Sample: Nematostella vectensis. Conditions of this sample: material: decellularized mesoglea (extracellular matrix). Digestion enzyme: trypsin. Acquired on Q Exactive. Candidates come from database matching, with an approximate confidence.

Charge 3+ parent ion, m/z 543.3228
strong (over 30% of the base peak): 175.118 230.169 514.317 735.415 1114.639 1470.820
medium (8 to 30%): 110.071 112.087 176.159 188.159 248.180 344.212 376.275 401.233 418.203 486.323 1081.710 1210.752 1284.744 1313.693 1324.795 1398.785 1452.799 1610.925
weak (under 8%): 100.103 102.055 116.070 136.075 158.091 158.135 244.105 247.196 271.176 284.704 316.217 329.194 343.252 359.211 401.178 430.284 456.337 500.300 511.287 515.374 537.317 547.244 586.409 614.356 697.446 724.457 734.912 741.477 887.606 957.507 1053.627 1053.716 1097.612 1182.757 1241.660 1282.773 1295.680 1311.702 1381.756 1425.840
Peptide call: [TMT6plex]-NGLPLK[TMT6plex]ENER (confidence 0.99)
Modifications: a TMT 6/10/11-plex tag on the N-terminus and a TMT 6/10/11-plex tag on K6
Molecular formula: C65[13C]8H124N18[15N]2O21
Source protein: Ig-like domain-containing protein (NEMVEDRAFT_v1g80763, A7RGM1)
Species: Nematostella vectensis
Measured neutral mass: 1626.947 Da
Order taken from the database: P4-L5
Assigned peaks: imm. E 102.055, imm. R-17 112.087, y1-17 158.091, y1 175.118, tag ion 230.169, a1 316.217, b1 344.212, y3-17 401.178, b2 401.233, y3 418.203, a3 486.323, b3 514.317, precursor-18(3+) 537.317, y4 547.244, internal-PLK[TMT6plex]E 697.446, b5 724.457, a6 1053.716, b6 1081.710, y7-17 1097.612, y7 1114.639, a7 1182.757, b7 1210.752, y9 1284.744, b8 1324.795